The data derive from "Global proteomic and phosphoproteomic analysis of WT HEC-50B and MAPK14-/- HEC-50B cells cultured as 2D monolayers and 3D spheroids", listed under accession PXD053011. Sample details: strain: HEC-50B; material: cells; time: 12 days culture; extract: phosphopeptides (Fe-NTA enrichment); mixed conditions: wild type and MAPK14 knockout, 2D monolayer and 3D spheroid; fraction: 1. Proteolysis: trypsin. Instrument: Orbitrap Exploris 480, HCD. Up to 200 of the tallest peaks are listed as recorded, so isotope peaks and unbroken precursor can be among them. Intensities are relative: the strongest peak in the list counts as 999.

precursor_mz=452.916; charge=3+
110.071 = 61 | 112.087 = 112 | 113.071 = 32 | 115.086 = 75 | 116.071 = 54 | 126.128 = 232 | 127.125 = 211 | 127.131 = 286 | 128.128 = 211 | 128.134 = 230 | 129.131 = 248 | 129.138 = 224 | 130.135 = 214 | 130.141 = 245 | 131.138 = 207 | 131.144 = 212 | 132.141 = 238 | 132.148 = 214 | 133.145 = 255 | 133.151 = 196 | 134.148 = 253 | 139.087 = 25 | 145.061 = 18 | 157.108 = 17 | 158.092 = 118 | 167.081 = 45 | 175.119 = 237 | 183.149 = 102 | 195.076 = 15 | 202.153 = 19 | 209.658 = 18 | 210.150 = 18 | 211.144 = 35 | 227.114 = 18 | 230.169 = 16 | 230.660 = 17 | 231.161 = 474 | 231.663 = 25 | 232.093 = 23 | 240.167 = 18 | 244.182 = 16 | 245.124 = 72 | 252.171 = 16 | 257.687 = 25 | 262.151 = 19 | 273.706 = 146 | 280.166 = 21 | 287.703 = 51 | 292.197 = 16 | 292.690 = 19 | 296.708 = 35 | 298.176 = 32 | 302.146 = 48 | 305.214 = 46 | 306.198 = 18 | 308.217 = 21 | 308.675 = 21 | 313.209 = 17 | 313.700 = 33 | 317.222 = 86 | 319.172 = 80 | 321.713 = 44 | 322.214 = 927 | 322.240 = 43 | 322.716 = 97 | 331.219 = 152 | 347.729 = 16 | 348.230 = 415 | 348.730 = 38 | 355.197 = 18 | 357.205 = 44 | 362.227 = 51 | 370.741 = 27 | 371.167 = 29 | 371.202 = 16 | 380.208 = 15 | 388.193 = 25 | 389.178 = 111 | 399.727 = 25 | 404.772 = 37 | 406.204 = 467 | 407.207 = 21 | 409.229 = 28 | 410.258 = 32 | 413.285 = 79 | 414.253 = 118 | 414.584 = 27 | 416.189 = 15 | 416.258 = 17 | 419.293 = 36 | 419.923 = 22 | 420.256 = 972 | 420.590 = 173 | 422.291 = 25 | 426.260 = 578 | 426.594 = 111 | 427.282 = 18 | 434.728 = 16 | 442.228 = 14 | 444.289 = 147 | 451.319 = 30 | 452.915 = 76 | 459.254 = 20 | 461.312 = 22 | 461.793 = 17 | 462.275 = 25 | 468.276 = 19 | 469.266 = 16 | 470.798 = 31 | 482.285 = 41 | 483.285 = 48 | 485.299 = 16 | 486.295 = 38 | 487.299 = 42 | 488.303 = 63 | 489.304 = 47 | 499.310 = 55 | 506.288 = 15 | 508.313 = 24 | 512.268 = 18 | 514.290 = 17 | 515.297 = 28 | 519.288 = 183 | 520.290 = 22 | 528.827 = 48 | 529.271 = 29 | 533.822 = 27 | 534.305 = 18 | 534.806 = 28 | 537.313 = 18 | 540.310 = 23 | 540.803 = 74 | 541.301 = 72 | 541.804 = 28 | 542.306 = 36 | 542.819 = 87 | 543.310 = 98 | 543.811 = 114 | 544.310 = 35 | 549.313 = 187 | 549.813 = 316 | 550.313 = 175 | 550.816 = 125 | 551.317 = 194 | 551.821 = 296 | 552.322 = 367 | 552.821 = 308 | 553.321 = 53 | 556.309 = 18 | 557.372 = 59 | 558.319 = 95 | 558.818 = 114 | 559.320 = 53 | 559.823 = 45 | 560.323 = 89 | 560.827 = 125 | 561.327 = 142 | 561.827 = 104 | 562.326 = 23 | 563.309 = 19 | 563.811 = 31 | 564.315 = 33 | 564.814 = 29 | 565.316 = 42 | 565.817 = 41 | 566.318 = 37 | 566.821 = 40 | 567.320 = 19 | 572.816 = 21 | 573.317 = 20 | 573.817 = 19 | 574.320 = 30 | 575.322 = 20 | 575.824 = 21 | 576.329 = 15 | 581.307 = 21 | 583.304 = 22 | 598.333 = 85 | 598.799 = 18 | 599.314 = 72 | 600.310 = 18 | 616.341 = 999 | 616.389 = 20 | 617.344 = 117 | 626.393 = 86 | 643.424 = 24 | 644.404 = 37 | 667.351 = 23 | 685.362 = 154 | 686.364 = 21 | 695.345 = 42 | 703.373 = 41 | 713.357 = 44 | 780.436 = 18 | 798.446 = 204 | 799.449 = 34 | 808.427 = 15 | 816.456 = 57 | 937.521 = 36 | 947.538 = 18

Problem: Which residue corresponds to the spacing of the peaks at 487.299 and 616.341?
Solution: Difference 129.042, in line with glutamate (E) (residue mass 129.043).

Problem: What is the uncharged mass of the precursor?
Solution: From (m/z − 1.00728) × 3 we get 1355.726 Da.

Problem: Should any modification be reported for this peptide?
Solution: Yes (a TMTpro tag on the N-terminus and phosphorylation on S3).

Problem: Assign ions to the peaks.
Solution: 175.119 (y1), 416.258 (y3), 487.299 (y4), 616.341 (y5), 308.675 (y5^2), 461.312 (b1), 231.161 (b1^2), 287.703 (b2^2), 371.202 (b3^2), 157.108 (y1-18), 158.092 (y1-17), 598.333 (y5-18), 599.314 (y5-17), 685.362 (y6-98), 798.446 (y7-98), 399.727 (y7-98^2), 557.372 (b2-17), 643.424 (b3-98), 322.214 (b3-98^2), 583.304 (b7-17^2), 420.256 (parent-98^3), 452.915 (parent^3), 442.228 (internal EAQL), 112.087 (immonium R-17), 305.214 (tag ion), 126.128 (tag reporter), 127.125 (tag reporter), 127.131 (tag reporter), 128.128 (tag reporter), 128.134 (tag reporter), 129.131 (tag reporter), 129.138 (tag reporter), 130.135 (tag reporter), 130.141 (tag reporter), 131.138 (tag reporter), 131.144 (tag reporter), 132.141 (tag reporter), 132.148 (tag reporter), 133.145 (tag reporter), 133.151 (tag reporter), 134.148 (tag reporter), 231.663 (b1^2 M+1), 322.716 (b3-98^2 M+1), 420.590 (parent-98^3 M+1), 617.344 (y5 M+1), 686.364 (y6-98 M+1), 799.449 (y7-98 M+1)

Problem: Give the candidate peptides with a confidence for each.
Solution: (tmtpro)-RLS(ph)EAQLR [confident, 98%]

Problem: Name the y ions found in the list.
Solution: y1, y3, y4 and y5.